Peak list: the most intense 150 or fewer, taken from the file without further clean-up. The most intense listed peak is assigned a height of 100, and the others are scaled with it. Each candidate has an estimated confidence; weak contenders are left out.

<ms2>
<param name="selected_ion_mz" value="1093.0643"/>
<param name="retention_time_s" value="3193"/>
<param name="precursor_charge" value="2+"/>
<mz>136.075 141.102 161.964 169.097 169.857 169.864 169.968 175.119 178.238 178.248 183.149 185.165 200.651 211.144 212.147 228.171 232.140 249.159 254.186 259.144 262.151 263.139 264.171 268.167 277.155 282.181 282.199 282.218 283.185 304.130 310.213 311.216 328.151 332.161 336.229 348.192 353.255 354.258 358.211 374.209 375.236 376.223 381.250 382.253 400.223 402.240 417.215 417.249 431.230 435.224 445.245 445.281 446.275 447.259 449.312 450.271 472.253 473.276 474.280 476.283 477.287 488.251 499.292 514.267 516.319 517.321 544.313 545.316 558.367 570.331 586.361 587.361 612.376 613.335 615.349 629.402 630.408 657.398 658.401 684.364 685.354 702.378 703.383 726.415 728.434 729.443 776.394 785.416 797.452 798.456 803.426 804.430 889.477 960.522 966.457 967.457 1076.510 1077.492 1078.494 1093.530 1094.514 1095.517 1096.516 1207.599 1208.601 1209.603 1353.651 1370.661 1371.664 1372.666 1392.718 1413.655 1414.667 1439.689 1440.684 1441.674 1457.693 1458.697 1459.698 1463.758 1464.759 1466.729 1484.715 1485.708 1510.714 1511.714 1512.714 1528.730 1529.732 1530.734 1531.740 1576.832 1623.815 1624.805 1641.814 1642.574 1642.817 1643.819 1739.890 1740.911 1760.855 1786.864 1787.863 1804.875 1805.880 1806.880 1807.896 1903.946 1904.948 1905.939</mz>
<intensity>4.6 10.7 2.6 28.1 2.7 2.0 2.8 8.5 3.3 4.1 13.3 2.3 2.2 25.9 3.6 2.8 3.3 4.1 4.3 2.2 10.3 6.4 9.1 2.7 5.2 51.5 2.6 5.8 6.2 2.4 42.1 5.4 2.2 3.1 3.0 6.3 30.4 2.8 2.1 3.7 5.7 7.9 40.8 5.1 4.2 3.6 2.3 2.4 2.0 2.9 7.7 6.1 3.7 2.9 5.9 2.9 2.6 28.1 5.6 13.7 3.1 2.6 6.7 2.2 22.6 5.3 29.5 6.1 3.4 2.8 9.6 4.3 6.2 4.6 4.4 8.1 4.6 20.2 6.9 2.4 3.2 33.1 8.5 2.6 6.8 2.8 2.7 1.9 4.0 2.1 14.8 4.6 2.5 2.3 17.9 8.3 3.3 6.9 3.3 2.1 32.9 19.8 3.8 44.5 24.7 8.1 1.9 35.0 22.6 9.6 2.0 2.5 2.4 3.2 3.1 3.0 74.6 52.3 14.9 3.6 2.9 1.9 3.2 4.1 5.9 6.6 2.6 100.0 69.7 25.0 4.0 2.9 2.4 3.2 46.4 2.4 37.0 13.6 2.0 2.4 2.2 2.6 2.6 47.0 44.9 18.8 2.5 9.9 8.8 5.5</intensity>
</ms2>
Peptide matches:
* APLVYIASYLQM(diox)TPETLSR	90%
Modified residues: dioxidation on M12; Chemical formula: C98H157N23O31S; Calculated mass: 2184.1137 Da; Precursor mass error: +0.2 ppm; Observed mass: 2184.114 Da; Stretches of unproven order: A1-P2, L10-Q11, P14-E15
What each peak is: 1528.730 (y13) | 1457.693 (y12) | 1529.732 (y13 iso1) | 1458.697 (y12 iso1) | 282.181 (b3) | 1804.875 (y15) | 1641.814 (y14) | 1805.880 (y15 iso1) | 1207.599 (y10) | 310.213 (internal PLV) | 381.250 (b4) | 1642.817 (y14 iso1) | 1370.661 (y11) | 702.378 (y6) | 353.255 (a4) | 544.313 (b5) | 473.276 (internal PLVY) | 169.097 (b2) | 211.144 (internal PL) | 1530.734 (y13 iso2) | 1208.601 (y10 iso1) | 1371.664 (y11 iso1) | 516.319 (a5) | 657.398 (b6) | 1806.880 (y15 iso2) | 966.457 (y8) | 1459.698 (y12 iso2) | 803.426 (y7) | 476.283 (y4) | 1643.819 (y14 iso2) | 183.149 (internal PL-CO) | 141.102 (a2) | 262.151 (y2) | 1903.946 (y16) | 1372.666 (y11 iso2) | 586.361 (internal PLVYI) | 264.171 (b3-H2O) | 1904.948 (y16 iso1) | 703.383 (y6 iso1) | 175.119 (y1) | 967.457 (y8 iso1) | 1209.603 (y10 iso2) | 629.402 (a6) | 376.223 (internal LVY) | 658.401 (b6 iso1) | 1077.492 (y9-NH3) | 728.434 (b7) | 1511.714 (y13-NH3) | 263.139 (internal VY) | 348.192 (internal YIA) | 283.185 (b3 iso1) | 545.316 (b5 iso1) | 1510.714 (y13-H2O) | 375.236 (y3) | 474.280 (internal PLVY iso1) | 1905.939 (y16 iso2) | 311.216 (internal PLV iso1) | 517.321 (a5 iso1) | 277.155 (internal YI) | 382.253 (b4 iso1) | 630.408 (a6 iso1) | 804.430 (y7 iso1) | 136.075 (immonium Y) | 254.186 (a3) | 587.361 (internal PLVYI iso1) | 249.159 (internal YI-CO) | 1531.740 (y13 iso3) | 797.452 (b8-H2O) | 212.147 (internal PL iso1) | 1076.510 (y9-H2O) | 1078.494 (y9-NH3 iso1) | 1624.805 (y14-H2O iso1) | 685.354 (y6-NH3) | 1439.689 (y12-H2O) | 1440.684 (y12-H2O iso1) | 477.287 (y4 iso1) | 435.224 (internal YIAS) | 447.259 (internal VYIA) | 729.443 (b7 iso1) | 354.258 (a4 iso1) | 1512.714 (y13-NH3 iso1) | 1787.863 (y15-H2O iso1) | 1786.864 (y15-H2O) | 1807.896 (y15 iso3) | 1623.815 (y14-H2O) | 684.364 (y6-H2O) | 960.522 (b9-H2O) | 328.151 (internal TPE) | 358.211 (y3-NH3) | 798.456 (b8-H2O iso1) | 785.416 (y7-H2O) | 1466.729 (b13-NH3)

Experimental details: The sample was taken from Prevotella intermedia ATCC 25611 = DSM 20706. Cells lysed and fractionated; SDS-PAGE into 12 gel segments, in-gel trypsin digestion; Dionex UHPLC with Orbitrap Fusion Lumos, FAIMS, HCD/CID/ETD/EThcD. Experimental condition: strain: ATCC 25611. Proteins were digested with trypsin. Fragmentation was carried out by HCD, with Orbitrap Fusion Lumos as the instrument.